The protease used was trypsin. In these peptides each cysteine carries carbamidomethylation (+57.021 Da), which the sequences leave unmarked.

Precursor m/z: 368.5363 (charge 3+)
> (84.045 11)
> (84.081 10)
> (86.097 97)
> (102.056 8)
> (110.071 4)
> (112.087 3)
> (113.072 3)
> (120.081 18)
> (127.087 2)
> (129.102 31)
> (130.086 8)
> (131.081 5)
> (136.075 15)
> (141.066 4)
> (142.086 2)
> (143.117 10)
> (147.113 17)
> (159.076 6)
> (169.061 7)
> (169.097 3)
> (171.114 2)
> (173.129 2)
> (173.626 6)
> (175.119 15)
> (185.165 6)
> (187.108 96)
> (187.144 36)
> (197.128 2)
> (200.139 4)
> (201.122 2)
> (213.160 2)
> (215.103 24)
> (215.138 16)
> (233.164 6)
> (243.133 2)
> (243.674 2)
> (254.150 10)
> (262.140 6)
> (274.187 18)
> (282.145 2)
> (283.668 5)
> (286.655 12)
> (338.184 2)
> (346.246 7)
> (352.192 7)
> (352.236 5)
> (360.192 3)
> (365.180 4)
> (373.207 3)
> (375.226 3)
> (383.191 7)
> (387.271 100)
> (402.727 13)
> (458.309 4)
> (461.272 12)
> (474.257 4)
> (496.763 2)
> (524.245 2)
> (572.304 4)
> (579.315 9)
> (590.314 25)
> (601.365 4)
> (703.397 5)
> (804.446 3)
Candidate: EGITLEDAKK
Estimated probability: 99%
Modifications: none; Elemental formula: C47H82N12O18; Mass error: +0.1 ppm; Bond coverage: 6 of 9; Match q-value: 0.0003
Fragment ions: immonium E-H2O 84.045; immonium K-NH3 84.081; immonium L/I 86.097; a(1) 102.056; y(1)-H2O 129.102; y(1)-NH3 130.086; y(1) 147.113; a(2) 159.076; b(2)-H2O 169.061; y(3)++ 173.626; b(3)-H2O 282.145; y(5)-H2O++ 286.655; y(3) 346.246; b(4)-H2O 383.191; y(7)++ 402.727; y(4) 461.272; y(5)-H2O 572.304; y(5) 590.314; y(6) 703.397; y(7) 804.446